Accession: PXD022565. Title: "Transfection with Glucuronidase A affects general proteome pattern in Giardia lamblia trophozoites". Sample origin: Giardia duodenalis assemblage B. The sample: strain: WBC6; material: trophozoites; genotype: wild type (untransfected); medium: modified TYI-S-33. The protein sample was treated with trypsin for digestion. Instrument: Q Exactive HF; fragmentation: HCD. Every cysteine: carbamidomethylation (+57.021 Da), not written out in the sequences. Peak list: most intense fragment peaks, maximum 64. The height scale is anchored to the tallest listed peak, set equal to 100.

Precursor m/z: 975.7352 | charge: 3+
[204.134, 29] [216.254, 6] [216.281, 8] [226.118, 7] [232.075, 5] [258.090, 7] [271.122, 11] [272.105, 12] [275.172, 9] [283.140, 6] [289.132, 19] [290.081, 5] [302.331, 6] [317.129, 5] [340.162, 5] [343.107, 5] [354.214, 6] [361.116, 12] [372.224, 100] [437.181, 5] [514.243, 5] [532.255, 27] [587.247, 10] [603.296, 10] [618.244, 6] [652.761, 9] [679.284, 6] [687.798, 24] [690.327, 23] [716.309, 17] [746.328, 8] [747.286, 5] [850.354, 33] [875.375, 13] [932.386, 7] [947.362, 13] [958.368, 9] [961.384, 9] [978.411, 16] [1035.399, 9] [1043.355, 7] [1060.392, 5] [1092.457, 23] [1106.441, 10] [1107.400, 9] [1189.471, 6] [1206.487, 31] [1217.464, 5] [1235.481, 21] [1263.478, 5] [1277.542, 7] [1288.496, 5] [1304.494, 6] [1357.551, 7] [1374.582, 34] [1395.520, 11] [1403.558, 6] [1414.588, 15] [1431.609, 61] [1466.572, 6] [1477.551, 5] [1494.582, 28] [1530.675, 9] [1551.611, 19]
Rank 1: CKPCSLECAECVGPANNQCSACPAGK
ID confidence: 99%
Alternatives: none found
Monoisotopic mass: 2924.1802 Da | Precursor error: +1.2 ppm | Share of listed intensity explained: 86% | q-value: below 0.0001 | Precursor neutral mass: 2924.184 Da
Marked peaks:
m/z 204.134: y2
m/z 226.118: int. GPA
m/z 232.075: int. CA
m/z 258.090: int. PC
m/z 271.122: b2-H2O
m/z 272.105: b2-NH3
m/z 275.172: y3
m/z 283.140: int. PAN
m/z 289.132: b2
m/z 290.081: int. EC
m/z 317.129: b5²⁺
m/z 340.162: int. GPAN
m/z 343.107: int. ECA-H2O
m/z 354.214: y4-H2O
m/z 361.116: int. ECA
m/z 372.224: y4
m/z 532.255: y5
m/z 587.247: int. PCSLE
m/z 603.296: y6
m/z 618.244: b10²⁺
m/z 679.284: y13-NH3²⁺
m/z 687.798: y13²⁺
m/z 690.327: y7
m/z 716.309: y14²⁺
m/z 746.328: b6
m/z 850.354: y8
m/z 875.375: b7
m/z 961.384: y9-NH3
m/z 978.411: y9
m/z 1035.399: b8
m/z 1092.457: y10
m/z 1106.441: b9
m/z 1189.471: y11-NH3
m/z 1206.487: y11
m/z 1217.464: b10-H2O
m/z 1235.481: b10
m/z 1277.542: y12
m/z 1357.551: y13-NH3
m/z 1374.582: y13
m/z 1395.520: b11
m/z 1414.588: y14-NH3
m/z 1431.609: y14
m/z 1477.551: b12-NH3
m/z 1494.582: b12
m/z 1530.675: y15
m/z 1551.611: b13